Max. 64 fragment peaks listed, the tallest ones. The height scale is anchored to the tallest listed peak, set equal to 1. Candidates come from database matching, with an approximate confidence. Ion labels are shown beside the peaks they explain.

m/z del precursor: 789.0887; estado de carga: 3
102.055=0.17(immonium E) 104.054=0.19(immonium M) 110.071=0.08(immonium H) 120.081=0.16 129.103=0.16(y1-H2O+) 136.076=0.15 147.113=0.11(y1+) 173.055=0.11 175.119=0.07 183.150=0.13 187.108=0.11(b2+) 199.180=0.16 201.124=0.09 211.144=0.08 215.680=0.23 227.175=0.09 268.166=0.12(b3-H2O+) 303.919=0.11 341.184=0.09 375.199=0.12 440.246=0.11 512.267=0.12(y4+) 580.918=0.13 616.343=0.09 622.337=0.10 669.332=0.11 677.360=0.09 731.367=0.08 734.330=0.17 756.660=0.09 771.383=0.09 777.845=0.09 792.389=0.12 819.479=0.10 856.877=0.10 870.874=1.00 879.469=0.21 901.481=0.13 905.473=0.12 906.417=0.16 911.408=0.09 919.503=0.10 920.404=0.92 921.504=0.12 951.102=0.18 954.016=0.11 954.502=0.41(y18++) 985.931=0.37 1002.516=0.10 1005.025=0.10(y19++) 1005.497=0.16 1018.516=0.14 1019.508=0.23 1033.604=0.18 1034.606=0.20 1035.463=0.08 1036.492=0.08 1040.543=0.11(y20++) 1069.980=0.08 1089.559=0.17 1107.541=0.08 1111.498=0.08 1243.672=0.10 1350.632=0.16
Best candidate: VSVATPDVSLEASEGAVKLPHMK
Certainty: fairly high
Other candidates: n/a
PTMs: none
Explained intensity: 17%
Protein's organism: Mus musculus
Residues whose order the peaks leave open: V1-S2, P6-L19, P20-M22

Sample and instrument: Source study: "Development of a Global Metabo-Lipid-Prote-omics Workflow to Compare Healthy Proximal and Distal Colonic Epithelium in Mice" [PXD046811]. Taxonomy: Mus musculus. Sample details: genotype: wild type; health: healthy. Proteins were cut into peptides with trypsin. Run on Q Exactive HF-X, fragmented with HCD.